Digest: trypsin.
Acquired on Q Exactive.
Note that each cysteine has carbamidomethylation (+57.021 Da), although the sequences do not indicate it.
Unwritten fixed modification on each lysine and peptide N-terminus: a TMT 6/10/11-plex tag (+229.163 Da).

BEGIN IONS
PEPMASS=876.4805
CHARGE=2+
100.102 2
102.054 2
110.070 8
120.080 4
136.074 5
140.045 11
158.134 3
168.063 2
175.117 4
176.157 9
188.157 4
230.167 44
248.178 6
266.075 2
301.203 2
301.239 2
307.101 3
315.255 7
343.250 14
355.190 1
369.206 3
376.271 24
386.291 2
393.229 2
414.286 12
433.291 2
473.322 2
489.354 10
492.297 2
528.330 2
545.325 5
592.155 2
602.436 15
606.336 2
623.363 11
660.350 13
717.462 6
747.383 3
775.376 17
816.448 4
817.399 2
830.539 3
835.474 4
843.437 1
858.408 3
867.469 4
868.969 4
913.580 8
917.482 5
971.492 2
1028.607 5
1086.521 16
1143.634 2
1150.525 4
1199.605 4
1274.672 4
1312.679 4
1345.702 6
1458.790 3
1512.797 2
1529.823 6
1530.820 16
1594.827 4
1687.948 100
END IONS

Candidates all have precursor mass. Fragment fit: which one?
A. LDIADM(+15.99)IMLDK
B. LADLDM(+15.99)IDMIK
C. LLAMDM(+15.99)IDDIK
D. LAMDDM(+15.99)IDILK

D: LAMDDM(+15.99)IDILK. Matched b and y ion counts: 2 for A, 4 for B, 3 for C and 11 for D.

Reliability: high, 99%
Fragment annotation:
whole tag	230.167
a1	315.255
b1	343.250
y1	376.271
a2	386.291
b2	414.286
y2	489.354
b3	545.325
y3	602.436
b4	660.350
y4	717.462
a5	747.383
b5	775.376
y5	830.539
b6-64	858.408
p-18^2	867.469
y6-64	913.580
b7-64	971.492
y7-64	1028.607
b8-64	1086.521
y8-64	1143.634
b8	1150.525
b9-64	1199.605
y9-64	1274.672
b10-64	1312.679
y10-64	1345.702